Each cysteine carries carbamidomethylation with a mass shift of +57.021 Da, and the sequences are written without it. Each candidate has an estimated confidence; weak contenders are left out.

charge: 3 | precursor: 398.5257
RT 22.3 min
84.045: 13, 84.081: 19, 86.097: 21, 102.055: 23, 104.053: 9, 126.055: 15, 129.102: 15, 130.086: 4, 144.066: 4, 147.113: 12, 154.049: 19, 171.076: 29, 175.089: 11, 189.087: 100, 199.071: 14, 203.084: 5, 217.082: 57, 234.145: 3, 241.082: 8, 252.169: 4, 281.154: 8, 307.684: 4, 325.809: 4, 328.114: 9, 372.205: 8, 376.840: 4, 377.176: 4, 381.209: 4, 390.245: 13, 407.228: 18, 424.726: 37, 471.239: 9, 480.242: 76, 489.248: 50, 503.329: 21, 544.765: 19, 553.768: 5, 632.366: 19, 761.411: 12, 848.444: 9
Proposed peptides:
- SEESEELRSK (prob. 99%)
Modified residues: none
Theoretical neutral mass: 1192.5572 Da
Mass error: -1.6 ppm
Explained intensity: 80%
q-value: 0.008
Protein match: Titin (Ttn, A2ASS6)
Protein's organism: Mus musculus
Precursor neutral mass: 1192.555 Da
Order not fixed by the main ion series: none
Matched peaks: imm E-H2O = 84.045 | imm K-NH3 = 84.081 | imm L/I = 86.097 | imm E = 102.055 | y1-H2O = 129.102 | y1-NH3 = 130.086 | y1 = 147.113 | a2 = 189.087 | b2-H2O = 199.071 | b2 = 217.082 | y2 = 234.145 | y4(2+) = 252.169 | y5-H2O(2+) = 307.684 | b3-H2O = 328.114 | y6-H2O(2+) = 372.205 | y6(2+) = 381.209 | y3 = 390.245 | y7(2+) = 424.726 | y8-H2O(2+) = 480.242 | y8(2+) = 489.248 | y4 = 503.329 | y9-H2O(2+) = 544.765 | y9(2+) = 553.768 | y5 = 632.366 | y6 = 761.411 | y7 = 848.444

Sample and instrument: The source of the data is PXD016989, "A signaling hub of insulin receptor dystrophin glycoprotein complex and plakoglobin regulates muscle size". The biological source of the sample is Mus musculus. Anion exchange (Resource Q) peak fraction of mouse muscle plakoglobin complexes; SDS-PAGE, in-gel reduction, carbamidomethylation, trypsin digestion; C18 reverse-phase nanoLC, Q Exactive Plus, positive mode, top-10 HCD. Recorded for this sample: extract: anion exchange (Resource Q) protein complex fraction, SDS-PAGE lane in-gel digest. Peptides were produced with trypsin as the protease. The experiment used HCD for fragmentation.